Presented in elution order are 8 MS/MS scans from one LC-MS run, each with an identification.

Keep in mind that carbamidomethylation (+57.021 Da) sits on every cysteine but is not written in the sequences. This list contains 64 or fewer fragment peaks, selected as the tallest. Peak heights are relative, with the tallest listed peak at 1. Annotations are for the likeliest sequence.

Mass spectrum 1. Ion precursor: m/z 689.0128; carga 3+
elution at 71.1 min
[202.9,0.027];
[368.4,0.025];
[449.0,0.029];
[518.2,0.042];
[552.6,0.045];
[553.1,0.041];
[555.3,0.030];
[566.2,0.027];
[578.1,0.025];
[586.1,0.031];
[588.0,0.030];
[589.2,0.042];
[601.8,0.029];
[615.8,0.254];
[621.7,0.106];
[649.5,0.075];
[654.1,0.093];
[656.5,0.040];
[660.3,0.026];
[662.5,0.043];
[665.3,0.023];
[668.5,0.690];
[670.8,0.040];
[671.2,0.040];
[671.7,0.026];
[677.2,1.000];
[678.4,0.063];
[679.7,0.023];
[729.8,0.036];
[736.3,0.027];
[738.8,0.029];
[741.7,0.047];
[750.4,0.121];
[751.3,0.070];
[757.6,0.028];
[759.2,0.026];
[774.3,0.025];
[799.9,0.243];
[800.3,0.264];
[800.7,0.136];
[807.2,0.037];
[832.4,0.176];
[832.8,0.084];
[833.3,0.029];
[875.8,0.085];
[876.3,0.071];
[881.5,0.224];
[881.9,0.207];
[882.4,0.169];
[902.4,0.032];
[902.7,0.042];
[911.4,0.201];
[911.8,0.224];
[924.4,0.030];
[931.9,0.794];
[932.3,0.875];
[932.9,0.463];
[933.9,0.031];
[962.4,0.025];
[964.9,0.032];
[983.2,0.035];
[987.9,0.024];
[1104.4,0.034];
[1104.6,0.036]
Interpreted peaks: y4 (518.2), b5 (566.2), y5 (589.2), y16-H2O^3+ (615.8), y11^2+ or y16^3+ (621.7), b12^2+ (665.3), b6-H2O or y12-H2O^2+ (677.2), y6 (736.3), b13^2+ (738.8), y13^2+ (750.4), y14^2+ (800.3), y15^2+ (881.5), y16^2+ (932.3), y10 (1104.6)
Proposed sequence: TTTYVEEHPLSAFAETLR
Confidence: 99%
Close rivals: n/a
Matched intensity: 38% | Bond coverage: 8 of 17 | Observed mass: 2064.017 Da

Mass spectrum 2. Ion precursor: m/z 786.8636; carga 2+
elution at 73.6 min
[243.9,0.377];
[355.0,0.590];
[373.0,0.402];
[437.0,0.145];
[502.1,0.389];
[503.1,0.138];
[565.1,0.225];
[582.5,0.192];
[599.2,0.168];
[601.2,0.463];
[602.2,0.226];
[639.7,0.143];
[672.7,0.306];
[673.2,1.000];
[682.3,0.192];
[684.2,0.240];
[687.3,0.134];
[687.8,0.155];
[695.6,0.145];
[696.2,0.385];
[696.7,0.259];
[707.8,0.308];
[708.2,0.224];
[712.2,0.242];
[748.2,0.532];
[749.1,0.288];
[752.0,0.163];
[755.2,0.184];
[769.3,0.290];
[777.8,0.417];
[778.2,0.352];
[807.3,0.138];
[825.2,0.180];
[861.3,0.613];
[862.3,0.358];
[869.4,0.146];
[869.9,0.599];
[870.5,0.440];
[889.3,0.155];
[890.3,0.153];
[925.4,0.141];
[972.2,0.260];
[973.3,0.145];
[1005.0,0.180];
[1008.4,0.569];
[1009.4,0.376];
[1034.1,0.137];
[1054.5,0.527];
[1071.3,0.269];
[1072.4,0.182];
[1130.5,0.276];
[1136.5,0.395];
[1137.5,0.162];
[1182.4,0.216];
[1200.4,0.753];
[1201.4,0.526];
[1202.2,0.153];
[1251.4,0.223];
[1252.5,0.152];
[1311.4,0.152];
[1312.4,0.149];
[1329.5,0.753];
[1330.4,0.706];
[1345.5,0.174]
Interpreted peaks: y2 (243.9), y3 (373.0), b4 (437.0), y4 (502.1), y4 isotope (503.1), b5 (565.1), y5 (601.2), y5 isotope (602.2), a6 (684.2), y11^2+ (707.8), b6 (712.2), y6 (748.2), y6 isotope (749.1), parent-H2O^2+ (777.8), b7-H2O (807.3), b7 (825.2), y7 (861.3), y7 isotope (862.3), b8 (972.2), b8 isotope (973.3), y8 (1008.4), y8 isotope (1009.4), b9 (1071.3), b9 isotope (1072.4), y9 (1136.5), y9 isotope (1137.5), b10-H2O (1182.4), b10 (1200.4), b10 isotope (1201.4), y10 (1251.4), y10 isotope (1252.5), b11-H2O (1311.4), b11 (1329.5), b11 isotope (1330.4)
Proposed sequence: ASYDQFLM[Oxidation]VEEPK
Confidence: 99%
Close rivals: n/a
Matched intensity: 59% | Bond coverage: 10 of 12 | Observed mass: 1571.713 Da

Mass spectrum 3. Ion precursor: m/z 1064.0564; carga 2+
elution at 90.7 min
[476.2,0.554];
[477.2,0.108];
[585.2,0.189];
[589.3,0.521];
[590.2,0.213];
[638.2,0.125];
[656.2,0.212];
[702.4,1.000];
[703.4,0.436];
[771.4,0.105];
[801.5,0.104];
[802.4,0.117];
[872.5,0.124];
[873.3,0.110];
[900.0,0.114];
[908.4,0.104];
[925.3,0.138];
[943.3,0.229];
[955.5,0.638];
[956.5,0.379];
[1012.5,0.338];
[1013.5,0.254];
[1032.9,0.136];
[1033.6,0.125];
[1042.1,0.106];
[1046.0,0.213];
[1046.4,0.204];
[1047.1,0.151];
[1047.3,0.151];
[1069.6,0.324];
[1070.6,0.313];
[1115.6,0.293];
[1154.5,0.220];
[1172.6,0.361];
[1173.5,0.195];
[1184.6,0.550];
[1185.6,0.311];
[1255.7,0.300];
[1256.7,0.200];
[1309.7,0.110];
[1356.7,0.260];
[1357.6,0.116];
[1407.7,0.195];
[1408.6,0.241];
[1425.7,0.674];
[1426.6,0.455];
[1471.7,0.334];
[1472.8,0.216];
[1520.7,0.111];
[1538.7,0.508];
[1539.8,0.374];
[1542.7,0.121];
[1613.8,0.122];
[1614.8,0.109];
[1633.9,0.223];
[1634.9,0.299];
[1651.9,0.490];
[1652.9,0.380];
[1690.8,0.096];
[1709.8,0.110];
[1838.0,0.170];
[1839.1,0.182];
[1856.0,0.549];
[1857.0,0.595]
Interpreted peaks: y4 (476.2), y4 isotope (477.2), b6 (585.2), y5 (589.3), y5 isotope (590.2), b7-H2O (638.2), b7 (656.2), y6 (702.4), y6 isotope (703.4), b8 (771.4), y7 (801.5), b9 (872.5), b10-H2O (925.3), b10 (943.3), y9 (955.5), y9 isotope (956.5), y10 (1012.5), y10 isotope (1013.5), y11 (1069.6), b12 (1115.6), b13-H2O (1154.5), b13 (1172.6), b13 isotope (1173.5), y12 (1184.6), y12 isotope (1185.6), y13 (1255.7), y13 isotope (1256.7), y14 (1356.7), y14 isotope (1357.6), b16-H2O (1407.7), b16 (1425.7), b16 isotope (1426.6), y15 (1471.7), y15 isotope (1472.8), b17-H2O (1520.7), b17 (1538.7), b17 isotope (1539.8), y16 (1542.7), y17 (1613.8), y17 isotope (1614.8), b18-H2O (1633.9), b18 (1651.9), b18 isotope (1652.9), b19-H2O (1690.8), b20-H2O (1838.0), b20-H2O isotope (1839.1), b20 (1856.0), b20 isotope (1857.0)
Proposed sequence: AVETLAADTADGGPGVIIGFPR
Confidence: 99%
Close rivals: n/a
Matched intensity: 85% | Bond coverage: 14 of 21 | Protein: Glutamine-dependent NAD(+) synthetase (nadE, A0A7Y2R6A2) | Observed mass: 2126.098 Da

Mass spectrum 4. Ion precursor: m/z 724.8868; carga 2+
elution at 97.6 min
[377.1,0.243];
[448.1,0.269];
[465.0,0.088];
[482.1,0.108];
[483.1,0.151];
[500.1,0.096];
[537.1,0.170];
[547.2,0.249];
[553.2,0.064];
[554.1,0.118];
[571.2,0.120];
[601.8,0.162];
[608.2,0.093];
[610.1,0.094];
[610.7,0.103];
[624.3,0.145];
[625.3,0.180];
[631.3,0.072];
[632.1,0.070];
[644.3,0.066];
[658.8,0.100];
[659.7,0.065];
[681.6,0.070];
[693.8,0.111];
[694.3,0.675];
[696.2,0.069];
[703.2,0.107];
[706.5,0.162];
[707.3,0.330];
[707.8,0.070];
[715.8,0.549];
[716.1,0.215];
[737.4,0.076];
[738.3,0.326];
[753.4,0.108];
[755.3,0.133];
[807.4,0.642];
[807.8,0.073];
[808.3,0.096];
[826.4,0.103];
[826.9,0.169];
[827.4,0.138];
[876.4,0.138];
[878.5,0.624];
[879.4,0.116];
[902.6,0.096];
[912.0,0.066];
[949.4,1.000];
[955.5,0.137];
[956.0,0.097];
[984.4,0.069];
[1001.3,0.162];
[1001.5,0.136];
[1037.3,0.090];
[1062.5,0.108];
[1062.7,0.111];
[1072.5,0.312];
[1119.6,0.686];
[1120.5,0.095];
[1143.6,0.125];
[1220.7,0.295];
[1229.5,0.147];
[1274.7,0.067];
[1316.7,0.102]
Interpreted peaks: y3 (377.1), y4 (448.1), b5-H2O (482.1), b5-NH3 (483.1), b5 (500.1), y5 (547.2), b6-H2O (553.2), b6-NH3 (554.1), b6 (571.2), y12^2+ (610.7), b7-H2O (624.3), b7-NH3 (625.3), y6 (694.3), parent-H2O^2+ (715.8), b8-H2O (737.4), b8-NH3 (738.3), b8 (755.3), y7 (807.4), y8 (878.5), y8 isotope (879.4), y9 (949.4), b10-NH3 (984.4), b10 (1001.5), y10 (1062.5), b11 (1072.5), y11 (1119.6), y11 isotope (1120.5), b12 (1143.6), y12 (1220.7), b13 (1274.7), y13-H2O (1316.7)
Proposed sequence: NNTGLAAIFVAAMR
Confidence: 99%
Close rivals: n/a
Matched intensity: 67% | Bond coverage: 12 of 13 | Observed mass: 1447.759 Da

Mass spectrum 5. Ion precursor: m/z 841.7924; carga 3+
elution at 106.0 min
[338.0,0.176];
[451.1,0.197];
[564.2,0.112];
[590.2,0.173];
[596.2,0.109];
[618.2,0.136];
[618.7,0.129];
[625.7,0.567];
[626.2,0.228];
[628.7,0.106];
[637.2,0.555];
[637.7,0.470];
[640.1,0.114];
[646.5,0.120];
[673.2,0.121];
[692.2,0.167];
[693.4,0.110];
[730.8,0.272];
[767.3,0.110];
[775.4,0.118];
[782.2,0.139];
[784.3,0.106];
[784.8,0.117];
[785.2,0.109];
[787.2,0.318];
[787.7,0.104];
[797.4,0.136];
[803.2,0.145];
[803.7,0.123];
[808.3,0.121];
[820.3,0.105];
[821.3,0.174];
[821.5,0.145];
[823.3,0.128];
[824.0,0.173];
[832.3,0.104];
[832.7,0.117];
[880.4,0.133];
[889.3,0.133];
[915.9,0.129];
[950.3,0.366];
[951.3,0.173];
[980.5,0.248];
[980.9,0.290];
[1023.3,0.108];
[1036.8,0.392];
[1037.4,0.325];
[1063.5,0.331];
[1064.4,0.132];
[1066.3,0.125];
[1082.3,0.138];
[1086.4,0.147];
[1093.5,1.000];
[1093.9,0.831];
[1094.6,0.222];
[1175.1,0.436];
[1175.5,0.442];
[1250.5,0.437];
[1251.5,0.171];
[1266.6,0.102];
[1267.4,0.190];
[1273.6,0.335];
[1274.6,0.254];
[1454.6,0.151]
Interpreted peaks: y2 (338.0), y3 (451.1), y4 (564.2), b11^2+ (590.2), b12^2+ (625.7), y10^2+ (637.2), y11^2+ (673.2), b14^2+ (730.8), b7 (767.3), b15^2+ (787.2), y6 (821.3), b8 (880.4), b17^2+ (915.9), y7 (950.3), y7 isotope (951.3), b18^2+ (980.9), b19^2+ (1036.8), y8 (1063.5), y8 isotope (1064.4), b20^2+ (1093.5), b21^2+ (1175.5), b12 (1250.5), b12 isotope (1251.5), y10 (1273.6), y10 isotope (1274.6)
Proposed sequence: LLDRPGDIPAMAPLIEQEILYR
Confidence: 99%
Close rivals: n/a
Matched intensity: 52% | Bond coverage: 12 of 21 | Observed mass: 2522.355 Da

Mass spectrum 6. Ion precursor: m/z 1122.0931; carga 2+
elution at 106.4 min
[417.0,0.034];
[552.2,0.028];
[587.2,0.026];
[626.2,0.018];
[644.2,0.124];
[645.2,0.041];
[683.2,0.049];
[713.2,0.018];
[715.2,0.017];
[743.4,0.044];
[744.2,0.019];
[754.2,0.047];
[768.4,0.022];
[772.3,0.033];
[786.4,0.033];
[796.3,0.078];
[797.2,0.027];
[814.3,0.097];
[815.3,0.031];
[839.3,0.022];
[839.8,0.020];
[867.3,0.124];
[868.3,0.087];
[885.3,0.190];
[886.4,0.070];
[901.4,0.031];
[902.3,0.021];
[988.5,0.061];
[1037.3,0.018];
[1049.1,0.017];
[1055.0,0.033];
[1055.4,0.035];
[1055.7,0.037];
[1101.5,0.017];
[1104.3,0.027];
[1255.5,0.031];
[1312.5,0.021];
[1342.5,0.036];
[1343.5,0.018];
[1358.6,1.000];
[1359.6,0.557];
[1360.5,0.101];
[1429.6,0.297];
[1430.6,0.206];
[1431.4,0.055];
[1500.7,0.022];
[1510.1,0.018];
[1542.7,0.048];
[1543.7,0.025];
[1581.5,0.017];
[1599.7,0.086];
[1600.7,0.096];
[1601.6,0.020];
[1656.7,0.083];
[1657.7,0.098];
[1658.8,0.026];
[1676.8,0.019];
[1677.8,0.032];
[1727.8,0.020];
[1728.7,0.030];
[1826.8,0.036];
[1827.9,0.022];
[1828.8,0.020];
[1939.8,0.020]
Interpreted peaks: y3 (417.0), b7 or y6 (644.2), b8-H2O (683.2), y7 (743.4), y7 isotope (744.2), a9 (786.4), b9 or y8 (814.3), b10-H2O (867.3), b10-H2O isotope (868.3), b10 (885.3), b10 isotope (886.4), y9 (901.4), y9 isotope (902.3), y10 (988.5), y11 (1101.5), b13 (1255.5), b14 (1342.5), b14 isotope (1343.5), y13 (1358.6), y13 isotope (1359.6), y14 or b15 (1429.6), b16 (1500.7), y15 (1542.7), y15 isotope (1543.7), b17 or y16 (1599.7), y17 or b18 (1656.7), y18 (1727.8), b20 (1826.8), b20 isotope (1827.9), b21 (1939.8)
Proposed sequence: VAMLTAGGLAPCLSSAVGGLIER
Confidence: 99%
Close rivals: n/a
Matched intensity: 71% | Bond coverage: 9 of 22 | Observed mass: 2242.172 Da

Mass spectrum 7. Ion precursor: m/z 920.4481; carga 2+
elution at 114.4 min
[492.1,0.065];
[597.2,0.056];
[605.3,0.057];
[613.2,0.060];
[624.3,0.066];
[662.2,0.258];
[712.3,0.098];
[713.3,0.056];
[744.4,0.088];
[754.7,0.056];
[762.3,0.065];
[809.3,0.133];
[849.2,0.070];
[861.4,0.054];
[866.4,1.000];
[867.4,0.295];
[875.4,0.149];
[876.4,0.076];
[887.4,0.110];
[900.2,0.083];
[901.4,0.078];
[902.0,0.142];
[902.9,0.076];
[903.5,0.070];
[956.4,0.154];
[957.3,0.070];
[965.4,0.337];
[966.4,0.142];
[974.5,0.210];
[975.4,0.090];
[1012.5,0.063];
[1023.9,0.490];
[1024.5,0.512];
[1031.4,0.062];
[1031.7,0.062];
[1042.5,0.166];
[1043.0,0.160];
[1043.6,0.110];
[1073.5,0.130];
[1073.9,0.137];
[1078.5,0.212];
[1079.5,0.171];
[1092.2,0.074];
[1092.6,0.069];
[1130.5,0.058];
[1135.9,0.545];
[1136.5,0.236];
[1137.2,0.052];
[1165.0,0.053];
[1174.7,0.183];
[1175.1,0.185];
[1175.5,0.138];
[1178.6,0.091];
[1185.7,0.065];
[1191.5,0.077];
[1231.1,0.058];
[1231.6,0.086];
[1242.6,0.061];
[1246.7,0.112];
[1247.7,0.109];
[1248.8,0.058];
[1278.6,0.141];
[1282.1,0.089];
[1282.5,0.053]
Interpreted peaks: y4 (492.1), y5 (605.3), y6 (662.2), b7-H2O (744.4), b7 (762.3), y7 (809.3), y8 (866.4), y8 isotope (867.4), b8 (875.4), b8 isotope (876.4), b9-H2O (956.4), b9-H2O isotope (957.3), y9 (965.4), y9 isotope (966.4), b9 (974.5), b9 isotope (975.4), b10 (1031.4), y10 (1078.5), y10 isotope (1079.5), b11 (1178.6), y11 (1191.5), y12 (1278.6)
Proposed sequence: MLGMESLLVGFGLSDDR
Confidence: 99%
Close rivals: n/a
Matched intensity: 43% | Bond coverage: 9 of 16 | Observed mass: 1838.882 Da

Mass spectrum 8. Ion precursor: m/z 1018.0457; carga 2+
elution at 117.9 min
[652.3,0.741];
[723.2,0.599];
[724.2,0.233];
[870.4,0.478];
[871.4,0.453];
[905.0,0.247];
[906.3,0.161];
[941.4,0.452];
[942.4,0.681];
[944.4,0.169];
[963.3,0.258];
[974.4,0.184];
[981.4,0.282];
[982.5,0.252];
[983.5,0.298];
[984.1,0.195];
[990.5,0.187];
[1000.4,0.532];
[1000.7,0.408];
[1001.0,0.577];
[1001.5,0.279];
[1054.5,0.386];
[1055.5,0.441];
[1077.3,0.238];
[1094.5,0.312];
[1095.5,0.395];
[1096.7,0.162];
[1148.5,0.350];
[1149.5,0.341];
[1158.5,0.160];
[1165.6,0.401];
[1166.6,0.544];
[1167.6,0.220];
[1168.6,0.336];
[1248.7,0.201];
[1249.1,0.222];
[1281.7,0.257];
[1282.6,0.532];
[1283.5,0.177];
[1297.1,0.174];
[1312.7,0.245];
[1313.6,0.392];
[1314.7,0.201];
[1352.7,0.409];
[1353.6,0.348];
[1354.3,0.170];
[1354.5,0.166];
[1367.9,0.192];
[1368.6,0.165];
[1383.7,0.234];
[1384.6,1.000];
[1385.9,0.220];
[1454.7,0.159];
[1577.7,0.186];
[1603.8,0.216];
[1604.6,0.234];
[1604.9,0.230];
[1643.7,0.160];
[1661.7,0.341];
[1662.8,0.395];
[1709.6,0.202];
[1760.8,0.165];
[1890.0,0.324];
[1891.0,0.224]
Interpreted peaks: y6 (652.3), y7 (723.2), y7 isotope (724.2), y8 (870.4), y9 (941.4), b11 (981.4), y10 (1054.5), b12 (1094.5), b13 (1165.6), y12 (1281.7), b14 (1312.7), y13 (1352.7), y13 isotope (1353.6), b15 (1383.7), b17 (1603.8), b17 isotope (1604.6), b18-NH3 (1643.7)
Proposed sequence: GAVVGDALANLLAFAGYGVEK
Confidence: 90%
Close rivals: n/a
Matched intensity: 30% | Bond coverage: 8 of 20 | Observed mass: 2034.077 Da

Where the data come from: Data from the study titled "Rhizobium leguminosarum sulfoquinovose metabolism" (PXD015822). Organism of origin: Rhizobium cf. leguminosarum. The study examines how Rhizobium leguminosarum metabolises sulfoquinovose by comparing whole-cell proteomes of cultures grown with and without sulfoquinovose. Five biological replicates per growth condition were analysed by label-free quantification. Experimental condition: material: whole cell lysate; treatment: sulfoquinovose. Proteins were proteolysed with trypsin. Instrument: LTQ Orbitrap Elite (fragmentation by CID). MS2 resolution: low (0.5 m/z tolerance).